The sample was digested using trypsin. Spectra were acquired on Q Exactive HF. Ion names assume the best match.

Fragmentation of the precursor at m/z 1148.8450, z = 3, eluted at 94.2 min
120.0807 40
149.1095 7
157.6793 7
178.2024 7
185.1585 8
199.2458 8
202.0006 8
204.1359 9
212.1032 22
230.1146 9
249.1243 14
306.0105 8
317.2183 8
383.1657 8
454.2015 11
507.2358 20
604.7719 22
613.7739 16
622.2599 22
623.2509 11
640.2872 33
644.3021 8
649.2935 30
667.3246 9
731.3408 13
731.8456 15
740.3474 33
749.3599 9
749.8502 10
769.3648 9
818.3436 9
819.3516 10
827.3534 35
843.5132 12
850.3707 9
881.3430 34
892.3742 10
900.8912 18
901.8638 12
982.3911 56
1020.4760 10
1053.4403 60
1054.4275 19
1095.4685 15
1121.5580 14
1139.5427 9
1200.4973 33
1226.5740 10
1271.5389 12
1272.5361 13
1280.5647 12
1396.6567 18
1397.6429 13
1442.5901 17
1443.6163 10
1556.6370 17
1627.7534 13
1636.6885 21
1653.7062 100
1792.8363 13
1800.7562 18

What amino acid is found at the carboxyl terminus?
Arginine, written R.

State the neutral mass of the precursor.
Using (m/z − 1.00728) × 3, the mass is 3443.513 Da.

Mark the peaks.
507.2358 = y4; 622.2599 = y5 +D; 881.3430 = y8 +GSD; 982.3911 = y9 +T; 1053.4403 = y10 +A; 1200.4973 = y11 +F; 1271.5389 = y12 +A; 1442.5901 = y14 +GN; 1556.6370 = y15 +N; 1653.7062 = y16 +P; 827.3534 = y16²⁺; 1800.7562 = y17 +F; 900.8912 = y17²⁺; 230.1146 = b2 +QT; 613.7739 = b11²⁺; 649.2935 = b12²⁺ +A; 1396.6567 = b13 +V; 749.3599 = b14²⁺ +T; 1636.6885 = y16-NH3; 818.3436 = y16-H2O²⁺; 892.3742 = y17-NH3²⁺; 1272.5361 = y24-NH3²⁺; 212.1032 = b2-H2O; 1095.4685 = b10-NH3; 604.7719 = b11-H2O²⁺; 1280.5647 = b12-NH3; 640.2872 = b12-H2O²⁺; 740.3474 = b14-H2O²⁺; 1627.7534 = b15-NH3; 249.1243 = int. TF; 383.1657 = int. PNGN; 120.0807 = immonium F

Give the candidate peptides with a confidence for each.
QTFPGHESDINAVTFFPNGNAFATGSDDATC(+57.02)R 0.99

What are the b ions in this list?
b2, b11, b12, b13 and b14.

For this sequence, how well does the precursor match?
Since the calculated m/z is 1148.8444, the error works out to +0.5 ppm.

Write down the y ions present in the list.
y4, y5, y8, y9, y10, y11, y12, y14, y15, y16 and y17.